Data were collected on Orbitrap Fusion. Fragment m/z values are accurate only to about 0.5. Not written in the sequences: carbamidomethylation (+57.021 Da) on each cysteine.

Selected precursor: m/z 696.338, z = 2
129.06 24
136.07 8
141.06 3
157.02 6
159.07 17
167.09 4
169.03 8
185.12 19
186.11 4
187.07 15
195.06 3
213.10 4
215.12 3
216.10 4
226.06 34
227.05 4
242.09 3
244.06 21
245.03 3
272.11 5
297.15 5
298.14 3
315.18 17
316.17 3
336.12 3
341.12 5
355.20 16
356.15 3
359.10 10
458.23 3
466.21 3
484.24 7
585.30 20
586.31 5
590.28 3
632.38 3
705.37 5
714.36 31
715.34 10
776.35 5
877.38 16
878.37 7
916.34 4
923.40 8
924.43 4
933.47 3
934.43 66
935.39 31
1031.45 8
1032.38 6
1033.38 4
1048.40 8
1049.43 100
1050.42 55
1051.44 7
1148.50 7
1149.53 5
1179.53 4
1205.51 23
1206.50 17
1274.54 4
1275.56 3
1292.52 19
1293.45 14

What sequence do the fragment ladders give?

Precursor record: m/z 696.338 | charge 2+ | neutral mass 1390.661 Da.

Start at 19.018 (water plus a proton) and follow the y series from the C-terminus:
y? 185.12: +166.10 = a gap of unknown composition
y? 298.14: +113.02 = L/I
y? 355.20: +57.06 = G
y? 484.24: +129.04 = E
y? 585.30: +101.06 = T
y? 714.36: +129.06 = E
y? 877.38: +163.02 = Y
y? 934.43: +57.05 = G
y? 1049.43: +115.00 = D
y? 1148.50: +99.07 = V
y? 1205.51: +57.01 = G
y? 1292.52: +87.01 = S
Whole peptide (MH+) minus the last y ion: 99.15 = V

b series, N-terminal end first, starting from the mass of a proton (1.007):
b? 187.07: +186.06 = a mass that would fit W, or A + D, or E + G, or S + V
b? 244.06: +56.99 = G
b? 458.23: +214.17 = a mass that would fit D + V, or L/I + T

Reading, N- to C-terminus: VSGVDGYETEGL{166.10} (unresolved stretches are given as masses). Any L could be I.

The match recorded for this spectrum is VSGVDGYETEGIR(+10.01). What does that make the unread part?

R(+10.01) weighs 166.109, for the gap of 166.10.
Peptide mass: 1390.660 Da (calculated).

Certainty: confident, 99%
Peak labels: y9 at 1049.43, y8 at 934.43, y9 isotope at 1050.42, b3-H2O at 226.06, y8 isotope at 935.39, y6 at 714.36, y11 at 1205.51, b3 at 244.06, y5 at 585.30, y12 at 1292.52, y1 at 185.12, y11 isotope at 1206.50, a4 at 315.18, a2 at 159.07, y7 at 877.38, y3 at 355.20, b2 at 187.07, y12 isotope at 1293.45, y6 isotope at 715.34, b2-H2O at 169.03, y9-H2O at 1031.45, imm(Y) at 136.07, y4 at 484.24, y7 isotope at 878.37, y10 at 1148.50, y5 isotope at 586.31, y10 isotope at 1149.53, a12 at 1179.53, y12-H2O at 1274.54, y8-H2O at 916.34, a3 at 216.10, y1-H2O at 167.09, y2 at 298.14, y4-H2O at 466.21, b5 at 458.23, y3 isotope at 356.15